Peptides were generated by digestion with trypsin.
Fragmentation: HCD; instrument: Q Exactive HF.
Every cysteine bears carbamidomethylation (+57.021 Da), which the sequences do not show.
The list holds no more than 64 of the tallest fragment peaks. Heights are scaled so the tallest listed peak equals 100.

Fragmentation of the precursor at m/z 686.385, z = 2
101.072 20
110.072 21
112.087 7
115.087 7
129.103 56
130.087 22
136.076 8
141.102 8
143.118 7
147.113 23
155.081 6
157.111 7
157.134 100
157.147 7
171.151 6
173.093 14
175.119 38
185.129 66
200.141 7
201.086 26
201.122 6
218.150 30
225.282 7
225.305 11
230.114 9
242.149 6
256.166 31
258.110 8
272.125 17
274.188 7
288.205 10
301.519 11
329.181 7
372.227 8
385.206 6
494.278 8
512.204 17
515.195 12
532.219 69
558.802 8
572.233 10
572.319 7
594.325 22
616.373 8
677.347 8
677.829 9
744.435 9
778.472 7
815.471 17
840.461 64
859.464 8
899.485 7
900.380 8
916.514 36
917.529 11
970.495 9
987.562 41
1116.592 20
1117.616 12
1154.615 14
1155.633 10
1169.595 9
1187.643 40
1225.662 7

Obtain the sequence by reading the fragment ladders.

From precursor m/z 686.385 and charge 2+, the neutral mass comes to 1370.755 Da.

The y series goes from the C-terminus, and its starting value is water plus a proton (19.018):
y1 147.113: +128.095 = K
y2 218.150: +71.037 = A
y 616.373: +398.223 = residues not identified by this step
y 744.435: +128.062 = Q
y 815.471: +71.036 = A
y 916.514: +101.043 = T
y 987.562: +71.048 = A
y 1116.592: +129.030 = E
y 1187.643: +71.051 = A
Delta mass, final y ion to intact peptide (MH+): 184.12 = a gap that fits A + L/I (order open)

Start at 1.007 (a proton) and follow the b series from the N-terminus:
b2 185.129: +184.122 = a gap that fits A + L/I (order open)
b3 256.166: +71.037 = A
b4 385.206: +129.040 = E
b 1154.615: +769.409 = residues not identified by this step
b 1225.662: +71.047 = A
From the end of the b ladder to the whole peptide (MH+, less water): 128.09 = K

These singly charged ions give only part of the sequence: <184.122>AEATAQ<398.223>AK.

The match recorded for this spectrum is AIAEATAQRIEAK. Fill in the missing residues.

- AI: calculated 184.121, observed 184.122
- RIE: calculated 398.228, observed 398.223
Peptide mass: 1370.752 Da (calculated).

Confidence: 99%
Fragment annotation: 101.072 imm. Q, 112.087 imm. R-NH3, 129.103 y1-H2O, 130.087 y1-NH3, 147.113 y1, 155.081 internal AT-H2O, 157.134 a2, 173.093 internal AT, 185.129 b2, 200.141 y2-H2O, 201.086 internal AE, 201.122 y2-NH3, 218.150 y2, 256.166 b3, 272.125 internal AEA, 329.181 y3-H2O, 385.206 b4, 494.278 y9++, 558.802 y10++, 594.325 y11++, 616.373 y5, 744.435 y6, 815.471 y7, 899.485 y8-NH3, 916.514 y8, 987.562 y9, 1116.592 y10, 1154.615 b11, 1187.643 y11, 1225.662 b12